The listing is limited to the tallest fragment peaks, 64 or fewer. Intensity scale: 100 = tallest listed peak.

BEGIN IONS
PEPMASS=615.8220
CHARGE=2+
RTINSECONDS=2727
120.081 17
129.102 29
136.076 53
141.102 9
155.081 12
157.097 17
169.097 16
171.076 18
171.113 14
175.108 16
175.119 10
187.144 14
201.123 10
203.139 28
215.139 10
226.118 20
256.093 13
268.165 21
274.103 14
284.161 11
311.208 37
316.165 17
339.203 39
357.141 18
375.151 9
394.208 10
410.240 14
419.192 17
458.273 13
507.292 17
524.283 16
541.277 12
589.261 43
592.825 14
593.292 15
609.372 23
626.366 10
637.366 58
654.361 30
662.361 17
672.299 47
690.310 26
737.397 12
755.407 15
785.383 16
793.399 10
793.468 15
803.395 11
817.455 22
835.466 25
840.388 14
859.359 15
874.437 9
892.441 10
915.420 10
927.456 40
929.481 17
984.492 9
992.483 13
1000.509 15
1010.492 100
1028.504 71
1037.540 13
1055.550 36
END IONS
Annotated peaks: [(203.139, "y2"), (892.441, "y9"), (171.113, "b2"), (268.165, "b3"), (339.203, "b4"), (507.292, "b6"), (654.361, "b7"), (755.407, "b8"), (927.456, "b10"), (1028.504, "b11"), (874.437, "y9-H2O"), (737.397, "b8-H2O"), (1010.492, "b11-H2O"), (311.208, "a4"), (626.366, "a7"), (1000.509, "a11"), (226.118, "int(GPA)"), (256.093, "int(TGD-H2O)"), (274.103, "int(TGD)"), (316.165, "int(PAF)"), (375.151, "int(TGDT)"), (589.261, "int(PAFTGD)"), (120.081, "imm F")]
First choice: IGPAPAFTGDTIA
Estimated probability: 99%
Molecular formula: C56H87N13O18
Theoretical neutral mass: 1229.6292 Da
Precursor mass error: +0.2 ppm
Backbone bonds with an ion: 8 of 12
Protein: Fibulin-2 (FBLN2, P98095)
Protein positions: 1106-1118
Peptide ends: one end was not made by the enzyme

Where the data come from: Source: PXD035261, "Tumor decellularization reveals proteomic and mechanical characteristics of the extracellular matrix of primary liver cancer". Taxon: Homo sapiens. The sample was digested using trypsin. Peptides were fragmented with HCD and the spectra were recorded on Orbitrap Fusion Lumos.